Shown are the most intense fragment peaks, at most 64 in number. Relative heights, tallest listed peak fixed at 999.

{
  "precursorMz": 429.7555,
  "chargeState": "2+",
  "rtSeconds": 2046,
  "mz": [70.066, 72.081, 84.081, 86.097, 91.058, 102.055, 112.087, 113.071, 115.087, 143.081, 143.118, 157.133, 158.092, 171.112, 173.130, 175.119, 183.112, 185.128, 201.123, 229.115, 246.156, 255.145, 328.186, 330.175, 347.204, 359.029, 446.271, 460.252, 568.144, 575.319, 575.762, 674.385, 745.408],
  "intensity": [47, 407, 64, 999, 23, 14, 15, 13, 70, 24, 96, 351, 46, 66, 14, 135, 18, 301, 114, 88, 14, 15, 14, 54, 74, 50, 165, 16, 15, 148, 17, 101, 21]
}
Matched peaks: 175.119 = y1+ +R, 246.156 = y2+ +A, 347.204 = y3+ +T, 446.271 = y4+ +V, 575.319 = y5+ +E, 674.385 = y6+ +V, 185.128 = b2+ +LA, 158.092 = y1-NH3+, 330.175 = y3-NH3+, 157.133 = a2+, 143.118 = int AV-CO, 171.112 = int AV, 173.130 = int VT-CO, 183.112 = int VT-H2O, 201.123 = int VT, 328.186 = int VEV, 72.081 = imm. V, 86.097 = imm. L/I, 102.055 = imm. E, 112.087 = imm. R-NH3
Proposed sequence: LAVEVTAR (confidence 0.99)
Chemical formula: C37H67N11O12
Calculated mass: 857.4971 Da
Precursor error: -0.7 ppm
Bond coverage: 6 of 7
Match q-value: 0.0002
Neutral mass: 857.496 Da
Residues the ladder does not order: L1-A2

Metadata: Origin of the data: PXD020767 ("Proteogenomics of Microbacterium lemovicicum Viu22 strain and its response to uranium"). The sample analysed here came from Microbacterium sp. LEw-1055. The sample was digested using trypsin. Instrument for these spectra: Q Exactive HF.